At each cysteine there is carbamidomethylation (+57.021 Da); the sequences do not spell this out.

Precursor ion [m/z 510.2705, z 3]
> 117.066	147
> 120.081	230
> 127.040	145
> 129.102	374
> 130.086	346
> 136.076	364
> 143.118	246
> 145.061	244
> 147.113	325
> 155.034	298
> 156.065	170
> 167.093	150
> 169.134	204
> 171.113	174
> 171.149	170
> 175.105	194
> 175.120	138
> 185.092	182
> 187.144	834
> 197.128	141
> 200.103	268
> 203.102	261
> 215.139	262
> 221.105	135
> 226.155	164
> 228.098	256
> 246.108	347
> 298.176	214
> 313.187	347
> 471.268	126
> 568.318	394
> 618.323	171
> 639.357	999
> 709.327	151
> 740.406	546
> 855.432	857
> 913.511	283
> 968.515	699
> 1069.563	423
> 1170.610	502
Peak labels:
175.120  y1 +R
1170.610  y10
246.108  b3 +GTS
228.098  b3-H2O
120.081  F immonium
136.076  Y immonium
Top candidate: GTSIHAGHYVAFIR
Certainty: uncertain
Alternatives: TRM[Oxidation]QIHRSSTAPK - outside chance
Another sequence also explains some of the peaks.
Precursor neutral mass: 1527.790 Da

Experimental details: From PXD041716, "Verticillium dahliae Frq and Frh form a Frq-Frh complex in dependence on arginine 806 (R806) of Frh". organism=Verticillium dahliae JR2. Recorded for this sample: strain: JR2; material: mycelium; medium: simulated xylem medium; time: 2 days; extract: GFP pull-down eluate. enzyme=trypsin. The instrument was Q Exactive HF. The peak lists were processed by MaxQuant, which moves fragments of known charge to their 1+ m/z.